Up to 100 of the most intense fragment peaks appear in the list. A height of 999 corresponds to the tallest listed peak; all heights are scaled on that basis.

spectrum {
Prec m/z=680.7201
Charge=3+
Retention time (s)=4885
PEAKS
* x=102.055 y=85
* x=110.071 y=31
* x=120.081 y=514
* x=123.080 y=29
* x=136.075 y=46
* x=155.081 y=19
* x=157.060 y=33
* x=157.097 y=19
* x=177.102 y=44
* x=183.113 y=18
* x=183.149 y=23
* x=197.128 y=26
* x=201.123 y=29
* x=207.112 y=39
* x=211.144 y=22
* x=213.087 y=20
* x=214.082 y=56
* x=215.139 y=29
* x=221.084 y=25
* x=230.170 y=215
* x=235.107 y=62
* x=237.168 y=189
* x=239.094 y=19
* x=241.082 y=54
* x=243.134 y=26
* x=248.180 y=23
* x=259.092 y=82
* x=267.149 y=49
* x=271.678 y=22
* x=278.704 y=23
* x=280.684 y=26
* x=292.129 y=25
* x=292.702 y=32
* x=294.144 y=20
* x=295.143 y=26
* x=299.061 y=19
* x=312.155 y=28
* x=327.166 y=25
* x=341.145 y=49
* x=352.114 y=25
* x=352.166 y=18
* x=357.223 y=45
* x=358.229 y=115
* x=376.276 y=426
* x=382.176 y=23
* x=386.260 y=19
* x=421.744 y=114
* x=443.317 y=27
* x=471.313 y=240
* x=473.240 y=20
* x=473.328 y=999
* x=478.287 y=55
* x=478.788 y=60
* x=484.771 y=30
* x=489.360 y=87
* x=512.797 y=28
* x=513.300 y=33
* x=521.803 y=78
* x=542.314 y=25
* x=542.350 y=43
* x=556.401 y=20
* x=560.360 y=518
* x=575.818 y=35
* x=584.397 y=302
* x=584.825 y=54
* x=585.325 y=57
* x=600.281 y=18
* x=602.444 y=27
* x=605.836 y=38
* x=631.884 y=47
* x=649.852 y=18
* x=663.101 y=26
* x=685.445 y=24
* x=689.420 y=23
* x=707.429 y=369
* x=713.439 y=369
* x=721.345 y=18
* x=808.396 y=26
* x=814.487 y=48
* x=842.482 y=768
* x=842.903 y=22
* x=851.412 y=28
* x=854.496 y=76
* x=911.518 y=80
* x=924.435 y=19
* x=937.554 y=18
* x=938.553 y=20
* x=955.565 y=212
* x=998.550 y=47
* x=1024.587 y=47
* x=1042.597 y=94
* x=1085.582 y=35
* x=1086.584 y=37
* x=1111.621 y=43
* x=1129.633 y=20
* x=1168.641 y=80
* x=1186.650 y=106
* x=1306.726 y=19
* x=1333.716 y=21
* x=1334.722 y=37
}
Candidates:
#1 (tmt)-QIIEQ(deam)LSSGFFSPK(tmt) (99%)
Elemental formula: C89[13C]8H152N18[15N]2O27 | Explained intensity: 80% | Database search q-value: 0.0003 | Stretches of unproven order: none
Fragment annotation:
- immonium E, 102.06
- immonium F, 120.08
- int. LS-H2O, 183.11
- int. LS, 201.12
- int. FS-CO, 207.11
- int. IE-CO, 215.14
- intact tag, 230.17
- int. FS, 235.11
- y2++, 237.17
- int. EQ(deam)-H2O, 241.08
- int. IE, 243.13
- int. EQ(deam), 259.09
- int. FF-CO, 267.15
- y3-H2O++, 271.68
- y3++, 280.68
- int. SGF, 292.13
- int. FF, 295.14
- int. GFF, 352.17
- b1+, 358.23
- y1+, 376.28
- int. FFS, 382.18
- a2+, 443.32
- b2+, 471.31
- y2+, 473.33
- y3-H2O+, 542.35
- a3+, 556.40
- y3+, 560.36
- b3+, 584.40
- a4+, 685.45
- y4-H2O+, 689.42
- y4+, 707.43
- b4+, 713.44
- a5+, 814.49
- b5+, 842.48
- y5+, 854.50
- y6+, 911.52
- b6-H2O+, 937.55
- b6-H2O+ 13C, 938.55
- b6+, 955.57
- y7+, 998.55
- b7-H2O+, 1024.59
- b7+, 1042.60
- y8+, 1085.58
- y8+ 13C, 1086.58
- b8-H2O+, 1111.62
- b8+, 1129.63
- b9-H2O+, 1168.64
- b9+, 1186.65
- b10+, 1333.72

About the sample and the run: Sample organism: Mus musculus. Conditions of this sample: strain: C57BL/6J; material: quadriceps muscle; extract: TiO2 phosphopeptide enrichment (acetyl-lysine flow-through); sex: male; mixed groups: young, aged, aged + Corylin, pooled reference. Proteins were subjected to digestion with trypsin. The data come from Orbitrap Fusion Lumos.